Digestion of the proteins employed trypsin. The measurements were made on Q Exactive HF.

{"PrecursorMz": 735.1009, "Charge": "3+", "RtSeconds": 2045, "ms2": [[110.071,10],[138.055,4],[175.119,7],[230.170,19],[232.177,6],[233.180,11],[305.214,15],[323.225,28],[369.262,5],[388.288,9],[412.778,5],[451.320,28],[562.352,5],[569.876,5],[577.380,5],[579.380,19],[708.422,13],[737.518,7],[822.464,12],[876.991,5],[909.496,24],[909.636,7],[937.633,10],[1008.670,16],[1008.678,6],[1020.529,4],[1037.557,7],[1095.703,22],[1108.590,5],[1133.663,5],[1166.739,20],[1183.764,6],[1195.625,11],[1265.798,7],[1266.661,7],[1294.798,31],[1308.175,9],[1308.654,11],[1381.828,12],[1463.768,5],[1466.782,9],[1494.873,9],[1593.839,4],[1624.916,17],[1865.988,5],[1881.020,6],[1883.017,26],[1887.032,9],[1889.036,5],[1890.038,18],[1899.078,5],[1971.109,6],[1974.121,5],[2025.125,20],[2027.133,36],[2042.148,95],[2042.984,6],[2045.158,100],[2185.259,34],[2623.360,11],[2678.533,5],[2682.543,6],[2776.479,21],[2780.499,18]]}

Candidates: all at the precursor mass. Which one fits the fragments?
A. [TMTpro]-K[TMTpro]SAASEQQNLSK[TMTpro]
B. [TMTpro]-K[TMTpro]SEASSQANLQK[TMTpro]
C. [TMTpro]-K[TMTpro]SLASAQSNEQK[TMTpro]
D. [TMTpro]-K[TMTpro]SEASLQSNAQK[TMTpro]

C

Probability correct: 99%
Peak identities: {"305.214": "whole tag", "369.262": "b1++", "412.778": "b2++", "451.320": "y1", "562.352": "y2-NH3", "579.380": "y2", "708.422": "y3", "737.518": "b1", "822.464": "y4", "876.991": "b11++", "909.496": "y5", "909.636": "a3", "937.633": "b3", "1008.670": "b4", "1020.529": "y6-NH3", "1037.557": "y6", "1095.703": "b5", "1108.590": "y7", "1166.739": "b6", "1195.625": "y8", "1266.661": "y9", "1294.798": "b7", "1381.828": "b8", "1466.782": "y11", "1624.916": "b10"}